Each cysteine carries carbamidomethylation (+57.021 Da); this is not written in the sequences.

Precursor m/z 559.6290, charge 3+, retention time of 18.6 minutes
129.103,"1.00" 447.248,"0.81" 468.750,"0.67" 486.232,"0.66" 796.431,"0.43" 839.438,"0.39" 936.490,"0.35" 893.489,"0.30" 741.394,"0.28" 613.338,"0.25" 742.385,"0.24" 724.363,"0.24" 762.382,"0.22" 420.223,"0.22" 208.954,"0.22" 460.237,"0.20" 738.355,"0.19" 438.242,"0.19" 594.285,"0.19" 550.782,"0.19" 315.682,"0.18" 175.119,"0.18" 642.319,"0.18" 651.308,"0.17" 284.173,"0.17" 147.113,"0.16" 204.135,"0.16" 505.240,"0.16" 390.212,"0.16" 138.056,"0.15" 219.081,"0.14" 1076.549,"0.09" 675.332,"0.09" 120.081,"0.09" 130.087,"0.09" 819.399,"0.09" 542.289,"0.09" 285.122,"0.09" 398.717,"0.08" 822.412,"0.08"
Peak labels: {"129.10": "y1-18", "468.75": "y8^2", "839.44": "y7", "936.49": "y8", "741.39": "b7", "613.34": "b6", "742.39": "y6", "724.36": "b7-17", "420.22": "y7^2", "460.24": "y8-17^2", "438.24": "y3-17", "284.17": "y2", "147.11": "y1", "130.09": "y1-17", "822.41": "y7-17"}
Interpretation: VDKVNGQPPEASK[Carbamyl]HK
Confidence: less likely
Runners-up: n/a
Neutral mass: 1675.865 Da

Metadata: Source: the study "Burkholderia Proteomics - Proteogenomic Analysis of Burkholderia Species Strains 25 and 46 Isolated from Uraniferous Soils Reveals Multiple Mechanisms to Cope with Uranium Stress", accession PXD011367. The sample originates from Burkholderia sp. H5.7(2011). Sample conditions: strain: SRS-46; genome: SAMN08567954; material: cells; treatment: untreated (no uranium); dose: 0 µM uranium; time: 1 day; medium: 4 M medium with 0.04% yeast extract. Digested with trypsin. The spectra were recorded on Q Exactive.